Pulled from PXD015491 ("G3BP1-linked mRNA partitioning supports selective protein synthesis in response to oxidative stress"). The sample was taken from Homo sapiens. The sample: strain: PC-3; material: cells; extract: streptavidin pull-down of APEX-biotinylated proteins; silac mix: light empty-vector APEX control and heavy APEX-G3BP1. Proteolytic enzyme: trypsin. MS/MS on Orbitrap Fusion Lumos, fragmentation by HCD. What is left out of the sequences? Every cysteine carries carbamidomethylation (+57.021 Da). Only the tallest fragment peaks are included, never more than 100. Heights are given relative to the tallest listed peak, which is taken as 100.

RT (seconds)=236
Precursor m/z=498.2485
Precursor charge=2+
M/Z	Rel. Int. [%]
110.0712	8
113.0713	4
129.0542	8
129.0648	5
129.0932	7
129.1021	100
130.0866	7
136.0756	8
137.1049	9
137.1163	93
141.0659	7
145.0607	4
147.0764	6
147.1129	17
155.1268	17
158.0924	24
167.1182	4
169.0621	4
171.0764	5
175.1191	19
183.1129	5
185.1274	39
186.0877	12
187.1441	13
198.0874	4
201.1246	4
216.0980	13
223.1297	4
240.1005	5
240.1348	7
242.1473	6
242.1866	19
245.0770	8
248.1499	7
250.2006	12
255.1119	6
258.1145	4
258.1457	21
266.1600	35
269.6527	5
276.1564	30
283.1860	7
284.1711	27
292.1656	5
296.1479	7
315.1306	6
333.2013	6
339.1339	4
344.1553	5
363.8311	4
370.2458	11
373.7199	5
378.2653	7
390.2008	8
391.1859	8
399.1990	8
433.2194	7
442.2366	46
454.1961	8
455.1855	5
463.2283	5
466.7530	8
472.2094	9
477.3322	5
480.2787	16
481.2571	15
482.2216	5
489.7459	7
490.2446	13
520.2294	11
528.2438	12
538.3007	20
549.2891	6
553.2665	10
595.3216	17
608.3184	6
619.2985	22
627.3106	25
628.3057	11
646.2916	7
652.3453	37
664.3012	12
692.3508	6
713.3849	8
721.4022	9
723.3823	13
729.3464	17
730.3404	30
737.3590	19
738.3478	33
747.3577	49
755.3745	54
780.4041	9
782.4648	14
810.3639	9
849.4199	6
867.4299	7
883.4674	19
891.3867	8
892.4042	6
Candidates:
  GASGAGGPGGAAR[Label:13C(6)15N(4)] (prob. 0.90)
PTMs: a heavy SILAC label on R13
Formula: C32[13C]6H64N12[15N]4O15
Mass error: +0.5 ppm
Explained intensity: 14%
Order not fixed by the main ion series: G1-A2, P8-A12
Fragment matches: b2 at 129.0648; y1-H2O at 167.1182; y1 at 185.1274; b3-H2O at 198.0874; b3 at 216.0980; b4-H2O at 255.1119; y6²⁺ at 269.6527; b5 at 344.1553; y6 at 538.3007; y7 at 595.3216; y8 at 652.3453; y9 at 723.3823; y10 at 780.4041; y11-H2O at 849.4199; y11 at 867.4299